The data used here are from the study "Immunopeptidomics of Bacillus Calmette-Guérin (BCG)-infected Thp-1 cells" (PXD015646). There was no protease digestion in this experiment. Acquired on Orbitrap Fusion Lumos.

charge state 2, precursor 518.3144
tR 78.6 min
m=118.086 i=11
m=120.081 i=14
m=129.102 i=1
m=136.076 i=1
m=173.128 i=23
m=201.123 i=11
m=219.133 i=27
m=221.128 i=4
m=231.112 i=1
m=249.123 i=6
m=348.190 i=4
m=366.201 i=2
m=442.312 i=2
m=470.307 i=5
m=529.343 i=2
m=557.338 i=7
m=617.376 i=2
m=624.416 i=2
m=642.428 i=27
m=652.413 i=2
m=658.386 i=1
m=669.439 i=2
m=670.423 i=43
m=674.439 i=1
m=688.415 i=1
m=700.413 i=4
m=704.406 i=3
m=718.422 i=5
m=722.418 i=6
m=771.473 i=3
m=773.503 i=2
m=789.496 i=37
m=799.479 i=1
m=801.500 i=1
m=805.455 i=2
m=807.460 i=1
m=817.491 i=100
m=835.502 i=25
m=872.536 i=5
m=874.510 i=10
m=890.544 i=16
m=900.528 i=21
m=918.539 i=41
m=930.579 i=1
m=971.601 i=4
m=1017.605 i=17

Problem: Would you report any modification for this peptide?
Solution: No reportable modification.

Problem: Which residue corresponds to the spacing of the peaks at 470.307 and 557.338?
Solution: A residue mass of 87.032, that of serine (S), matches the observed gap of 87.031.

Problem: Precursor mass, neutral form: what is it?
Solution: Subtract 1.00728 from the m/z and multiply the result by 2: 1034.614 Da.

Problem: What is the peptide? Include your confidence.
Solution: SLLRSIFTV
Confidence: 0.99

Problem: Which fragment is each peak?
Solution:
mz,ion
118.086,y1
120.081,Imm-F
173.128,a2
201.123,b2
219.133,y2
221.128,internal FT-CO
231.112,internal FT-H2O
249.123,internal FT
348.190,y3-H2O
366.201,y3
442.312,a4
470.307,b4
529.343,a5
557.338,b5
642.428,a6
652.413,b6-H2O
670.423,b6
704.406,y6-H2O
722.418,y6
789.496,a7
799.479,b7-H2O
817.491,b7
835.502,y7
890.544,a8
900.528,b8-H2O
918.539,b8
930.579,y8-H2O